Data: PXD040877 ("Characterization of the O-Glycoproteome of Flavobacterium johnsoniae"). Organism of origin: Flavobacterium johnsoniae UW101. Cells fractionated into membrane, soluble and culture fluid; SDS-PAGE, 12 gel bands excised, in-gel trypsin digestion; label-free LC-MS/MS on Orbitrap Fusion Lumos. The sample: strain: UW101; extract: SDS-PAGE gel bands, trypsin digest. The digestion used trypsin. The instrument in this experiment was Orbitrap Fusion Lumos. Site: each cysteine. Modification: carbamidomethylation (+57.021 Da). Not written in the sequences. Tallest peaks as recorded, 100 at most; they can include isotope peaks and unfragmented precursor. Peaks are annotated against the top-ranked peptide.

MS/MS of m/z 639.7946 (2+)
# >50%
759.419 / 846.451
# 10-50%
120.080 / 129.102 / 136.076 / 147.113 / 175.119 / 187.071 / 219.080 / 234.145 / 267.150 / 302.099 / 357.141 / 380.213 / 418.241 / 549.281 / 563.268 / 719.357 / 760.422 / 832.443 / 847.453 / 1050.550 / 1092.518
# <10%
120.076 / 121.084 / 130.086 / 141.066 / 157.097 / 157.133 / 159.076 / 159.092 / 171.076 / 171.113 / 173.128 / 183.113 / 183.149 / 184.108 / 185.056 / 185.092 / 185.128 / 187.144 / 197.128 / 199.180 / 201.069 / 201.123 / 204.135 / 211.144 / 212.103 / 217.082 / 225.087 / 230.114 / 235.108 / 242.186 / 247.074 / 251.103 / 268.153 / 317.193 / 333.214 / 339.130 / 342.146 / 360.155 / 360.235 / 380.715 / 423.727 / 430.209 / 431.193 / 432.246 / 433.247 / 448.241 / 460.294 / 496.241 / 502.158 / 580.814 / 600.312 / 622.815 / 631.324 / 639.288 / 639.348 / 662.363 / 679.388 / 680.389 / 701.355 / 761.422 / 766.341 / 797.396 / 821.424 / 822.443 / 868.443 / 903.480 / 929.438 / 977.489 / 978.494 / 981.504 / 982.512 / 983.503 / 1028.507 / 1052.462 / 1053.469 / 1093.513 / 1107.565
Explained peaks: 175.119 = y1 +R, 317.193 = y3 +AA, 418.241 = y4 +T, 549.281 = y5 +M, 662.363 = y6 +L, 759.419 = y7 +P, 380.213 = y7^2, 846.451 = y8 +S, 423.727 = y8^2, 977.489 = y9 +M, 1092.518 = y10 +D, 187.071 = b2 +AD, 302.099 = b3 +D, 502.158 = b5-H2O, 159.076 = a2, 380.715 = y7^2 iso1, 760.422 = y7 iso1, 761.422 = y7 iso2, 847.453 = y8 iso1, 978.494 = y9 iso1, 1093.513 = y10 iso1
Interpretation: ADDMSPLMTAAR
Confidence: very high
Modified residues: none
Share of listed intensity explained: 42%
Backbone bonds with an ion: 9 of 11
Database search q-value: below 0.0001
Organism: Flavobacterium johnsoniae
Observed mass: 1277.575 Da